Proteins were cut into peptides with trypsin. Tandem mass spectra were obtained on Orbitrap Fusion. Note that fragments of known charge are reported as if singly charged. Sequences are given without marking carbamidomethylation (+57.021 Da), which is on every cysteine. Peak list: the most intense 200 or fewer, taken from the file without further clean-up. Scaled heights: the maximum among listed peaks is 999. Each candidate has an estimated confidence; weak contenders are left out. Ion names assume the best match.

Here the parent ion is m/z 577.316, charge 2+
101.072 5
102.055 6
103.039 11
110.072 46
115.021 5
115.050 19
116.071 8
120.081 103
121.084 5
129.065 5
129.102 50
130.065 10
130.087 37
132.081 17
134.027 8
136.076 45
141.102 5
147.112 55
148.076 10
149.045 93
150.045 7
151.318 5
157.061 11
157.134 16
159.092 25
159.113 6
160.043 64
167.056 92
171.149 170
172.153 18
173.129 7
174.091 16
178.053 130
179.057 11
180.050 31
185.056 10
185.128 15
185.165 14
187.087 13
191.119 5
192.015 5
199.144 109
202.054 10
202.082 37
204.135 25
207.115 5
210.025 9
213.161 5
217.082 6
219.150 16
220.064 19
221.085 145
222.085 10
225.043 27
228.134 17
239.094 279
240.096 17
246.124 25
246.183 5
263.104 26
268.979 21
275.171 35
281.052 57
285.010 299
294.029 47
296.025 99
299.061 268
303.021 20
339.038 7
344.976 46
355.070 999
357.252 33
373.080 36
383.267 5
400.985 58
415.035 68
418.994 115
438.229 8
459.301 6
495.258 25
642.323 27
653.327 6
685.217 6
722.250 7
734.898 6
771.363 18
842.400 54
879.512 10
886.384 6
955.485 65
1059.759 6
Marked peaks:
mz,ion
147.112,y1 +K
204.135,y2 +G
275.171,y3 +A
438.229,y4 +Y
495.258,y5 +G
642.323,y6 +F
771.363,y7 +E
842.400,y8 +A
955.485,y9 +L
199.144,b2 +VV
383.267,b4 +LA
129.102,y1-H2O
130.087,y1-NH3
171.149,a2
102.055,imm E
120.081,imm F
136.076,imm Y
121.084,imm F isotope
172.153,a2 isotope
Candidate sequences: {"VVLAEFGYAGK": 0.99}
Formula: C55H84N12O15
Theoretical neutral mass: 1152.6179 Da
Bond coverage: 9 of 10
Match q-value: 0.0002
Measured neutral mass: 1152.617 Da
Order taken from the database: none